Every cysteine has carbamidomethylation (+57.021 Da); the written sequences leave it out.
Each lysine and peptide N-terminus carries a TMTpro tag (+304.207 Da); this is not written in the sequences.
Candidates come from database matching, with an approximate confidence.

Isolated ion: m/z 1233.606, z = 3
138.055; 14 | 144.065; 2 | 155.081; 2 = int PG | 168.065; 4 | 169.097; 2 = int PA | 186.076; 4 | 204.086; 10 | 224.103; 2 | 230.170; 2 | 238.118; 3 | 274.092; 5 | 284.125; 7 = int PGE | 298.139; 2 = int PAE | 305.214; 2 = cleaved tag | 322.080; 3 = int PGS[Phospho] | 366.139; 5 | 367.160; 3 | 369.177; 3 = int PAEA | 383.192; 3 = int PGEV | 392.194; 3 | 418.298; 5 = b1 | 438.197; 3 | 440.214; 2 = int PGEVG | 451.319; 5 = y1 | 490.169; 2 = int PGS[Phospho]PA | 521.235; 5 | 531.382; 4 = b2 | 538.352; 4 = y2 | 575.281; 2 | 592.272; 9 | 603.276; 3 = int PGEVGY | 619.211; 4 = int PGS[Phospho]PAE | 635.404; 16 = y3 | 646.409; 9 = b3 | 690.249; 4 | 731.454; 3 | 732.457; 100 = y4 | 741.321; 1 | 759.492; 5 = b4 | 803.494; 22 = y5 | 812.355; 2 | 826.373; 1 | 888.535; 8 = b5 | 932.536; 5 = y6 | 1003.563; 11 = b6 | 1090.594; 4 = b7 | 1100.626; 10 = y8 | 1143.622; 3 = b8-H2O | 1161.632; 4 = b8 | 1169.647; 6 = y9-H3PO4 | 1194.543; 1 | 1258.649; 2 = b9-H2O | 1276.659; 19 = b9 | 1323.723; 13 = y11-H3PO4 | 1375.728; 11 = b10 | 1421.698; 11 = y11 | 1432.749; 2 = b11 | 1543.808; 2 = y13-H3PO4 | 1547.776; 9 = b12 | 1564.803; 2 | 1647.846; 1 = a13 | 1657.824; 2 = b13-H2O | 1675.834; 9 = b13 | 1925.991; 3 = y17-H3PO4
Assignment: LIDLEDSADVGDQPGEVGYPGS[Phospho]PAEAPPSK (prob. 99%)
Modified residues: phosphorylation on S22
Matched intensity: 79%
Observed mass: 3697.796 Da
Residues whose order the peaks leave open: P14-Y19, P20-S22, P23-A24

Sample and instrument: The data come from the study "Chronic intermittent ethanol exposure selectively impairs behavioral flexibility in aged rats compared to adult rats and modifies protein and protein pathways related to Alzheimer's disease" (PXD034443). Sample from Rattus norvegicus. Sample conditions: material: hippocampus; time: young adult (8 weeks old at start); extract: phosphopeptide enrichment; tmt mix: ethanol gavage and water gavage rats; fraction: 10. Peptides were produced with trypsin as the protease. Instrument for these spectra: Q Exactive HF.